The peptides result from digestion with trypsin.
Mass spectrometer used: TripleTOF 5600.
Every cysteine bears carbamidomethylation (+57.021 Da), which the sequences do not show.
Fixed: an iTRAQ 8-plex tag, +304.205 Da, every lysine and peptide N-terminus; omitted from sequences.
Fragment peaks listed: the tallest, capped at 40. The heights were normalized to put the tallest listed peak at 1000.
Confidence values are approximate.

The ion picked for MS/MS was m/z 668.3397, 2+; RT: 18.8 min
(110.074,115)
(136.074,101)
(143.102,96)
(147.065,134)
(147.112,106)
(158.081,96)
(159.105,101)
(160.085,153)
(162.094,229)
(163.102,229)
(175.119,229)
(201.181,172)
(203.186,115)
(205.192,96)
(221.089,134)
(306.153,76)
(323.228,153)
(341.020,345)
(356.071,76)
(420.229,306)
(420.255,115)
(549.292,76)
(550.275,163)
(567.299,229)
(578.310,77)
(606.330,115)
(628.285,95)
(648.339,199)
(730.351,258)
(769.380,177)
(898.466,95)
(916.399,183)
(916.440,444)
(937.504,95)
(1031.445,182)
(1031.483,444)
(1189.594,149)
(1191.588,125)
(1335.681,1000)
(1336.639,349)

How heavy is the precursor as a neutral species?
1334.665 Da; that is (m/z − 1.00728) times 2.

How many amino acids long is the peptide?
Length: 8 residues.

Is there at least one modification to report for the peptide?
Negative.

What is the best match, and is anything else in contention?
* DWYPAHSR 0.95

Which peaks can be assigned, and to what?
110.074 -> imm(H), 136.074 -> imm(Y), 175.119 -> y1, 306.153 -> int. PAH, 549.292 -> y5-H2O, 550.275 -> y5-NH3, 567.299 -> y5, 730.351 -> y6, 769.380 -> b3, 916.440 -> y7, 1335.681 -> p

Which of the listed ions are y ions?
y1, y5, y6 and y7.

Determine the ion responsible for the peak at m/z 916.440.
The peak at m/z 916.440 comes from y7, that is, the last 7 residues (WYPAHSR), charge 1+.

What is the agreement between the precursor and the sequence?
Calculated m/z 668.3410 implies an error of -1.9 ppm.